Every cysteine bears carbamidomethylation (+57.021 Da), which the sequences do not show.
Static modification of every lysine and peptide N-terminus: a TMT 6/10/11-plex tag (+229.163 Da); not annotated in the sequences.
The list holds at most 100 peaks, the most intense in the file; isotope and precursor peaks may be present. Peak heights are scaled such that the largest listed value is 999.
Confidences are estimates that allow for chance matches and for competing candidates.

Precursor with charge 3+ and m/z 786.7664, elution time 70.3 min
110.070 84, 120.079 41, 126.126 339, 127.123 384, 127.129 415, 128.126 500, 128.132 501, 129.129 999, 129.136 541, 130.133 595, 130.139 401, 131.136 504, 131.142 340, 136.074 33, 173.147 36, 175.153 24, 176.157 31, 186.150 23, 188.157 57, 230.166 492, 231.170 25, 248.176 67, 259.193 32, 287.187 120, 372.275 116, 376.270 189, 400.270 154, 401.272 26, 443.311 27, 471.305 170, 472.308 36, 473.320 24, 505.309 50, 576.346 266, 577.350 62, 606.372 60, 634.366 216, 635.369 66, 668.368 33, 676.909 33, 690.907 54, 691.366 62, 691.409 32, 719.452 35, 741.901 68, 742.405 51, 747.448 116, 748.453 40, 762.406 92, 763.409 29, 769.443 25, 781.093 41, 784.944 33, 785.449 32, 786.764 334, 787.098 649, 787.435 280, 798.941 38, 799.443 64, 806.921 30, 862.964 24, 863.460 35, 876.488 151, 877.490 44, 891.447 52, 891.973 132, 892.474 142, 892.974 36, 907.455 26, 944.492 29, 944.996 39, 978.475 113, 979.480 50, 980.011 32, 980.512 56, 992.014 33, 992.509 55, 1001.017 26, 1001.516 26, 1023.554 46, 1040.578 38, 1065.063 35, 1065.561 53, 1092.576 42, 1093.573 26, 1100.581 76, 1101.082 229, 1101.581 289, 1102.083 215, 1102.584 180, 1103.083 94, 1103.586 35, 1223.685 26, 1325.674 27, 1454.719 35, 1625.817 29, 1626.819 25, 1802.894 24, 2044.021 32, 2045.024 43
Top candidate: GIAYIEFKSEADAEK [confident, 99%]
Mods: only the fixed ones
Elemental formula: C99[13C]12H175N20[15N]3O32
Bond coverage: 14 of 14
From protein: Nucleolin (Ncl, P09405)
Position in protein: 432-446
Organism: Mus musculus
Precursor neutral mass: 2357.277 Da
Annotated peaks: immonium F 120.079, tag reporter 126.126, tag reporter 127.123, tag reporter 127.129, tag reporter 128.126, tag reporter 128.132, tag reporter 129.129, tag reporter 129.136, tag reporter 130.133, tag reporter 130.139, tag reporter 131.136, tag reporter 131.142, immonium Y 136.074, whole tag 230.166, whole tag 13C 231.170, a1 259.193, b1 287.187, a2 372.275, y1 376.270, b2 400.270, b2 13C 401.272, a3 443.311, b3 471.305, b3 13C 472.308, y2 505.309, y3 576.346, y3 13C 577.350, a4 606.372, b4 634.366, b4 13C 635.369, y8^2 668.368, b8^2 690.907, y4 691.366, b8^2 13C 691.409, a5 719.452, y9^2 741.901, y9^2 13C 742.405, b5 747.448, b5 13C 748.453, y5 762.406, y5 13C 763.409, parent-NH3^3 781.093, parent^3 786.764, parent^3 13C 787.098, parent^3 13C2 787.435, b10^2 798.941, b10^2 13C 799.443, y11^2 862.964, y11^2 13C 863.460, b6 876.488, b6 13C 877.490, y6 891.447, b12^2 891.973, b12^2 13C 892.474, b12^2 13C2 892.974, y12^2 944.492, y12^2 13C 944.996, y7 978.475, y7 13C 979.480, y13^2 980.011, y13^2 13C 980.512, b14^2 992.014, b14^2 13C 992.509, b7 1023.554

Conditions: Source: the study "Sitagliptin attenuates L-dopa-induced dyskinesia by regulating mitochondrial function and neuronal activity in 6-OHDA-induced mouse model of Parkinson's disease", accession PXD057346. The sample material stems from Mus musculus. Conditions of this sample: run type: fraction series; material: striatum; mixed conditions: vehicle + L-dopa and sitagliptin + L-dopa; fraction: fraction 01. Protease: trypsin. Instrument = Orbitrap Exploris 240; fragmentation = HCD.